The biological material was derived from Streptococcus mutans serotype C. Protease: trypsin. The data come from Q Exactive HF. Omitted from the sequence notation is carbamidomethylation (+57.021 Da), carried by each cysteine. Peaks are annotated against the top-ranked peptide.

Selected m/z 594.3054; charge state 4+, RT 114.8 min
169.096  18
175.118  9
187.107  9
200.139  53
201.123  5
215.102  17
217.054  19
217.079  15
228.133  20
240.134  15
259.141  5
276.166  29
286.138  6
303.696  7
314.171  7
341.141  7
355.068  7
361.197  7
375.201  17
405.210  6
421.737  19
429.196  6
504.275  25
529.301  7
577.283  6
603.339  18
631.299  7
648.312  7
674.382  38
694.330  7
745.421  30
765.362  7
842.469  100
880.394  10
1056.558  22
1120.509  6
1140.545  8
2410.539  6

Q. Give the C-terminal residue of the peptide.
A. The residue is arginine (R).

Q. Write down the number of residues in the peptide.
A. Length: 23 residues.

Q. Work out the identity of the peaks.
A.
175.118,y1 +R
276.166,y2 +T
405.210,y3 +E
504.275,y4 +V
603.339,y5 +V
674.382,y6 +A
745.421,y7 +A
842.469,y8 +P
421.737,y8^2
1056.558,y10 +DV
228.133,b2 +NI
375.201,b3 +F
577.283,b5 +MA
648.312,b6 +A
1120.509,b11
259.141,y2-NH3
631.299,b6-NH3
200.139,a2
169.096,PA internal
187.107,DV-CO internal
215.102,DV internal
240.134,PAA internal
286.138,ADV internal
314.171,DVV internal
429.196,DVVD internal

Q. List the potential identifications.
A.
- NIFMAAQSAADVVDVPAAVVETR: 99%

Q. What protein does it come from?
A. DAK2 domain-containing protein (IGS65_006665, A0AAX1K0X4), residues 397 to 419.

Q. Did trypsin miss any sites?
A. Zero.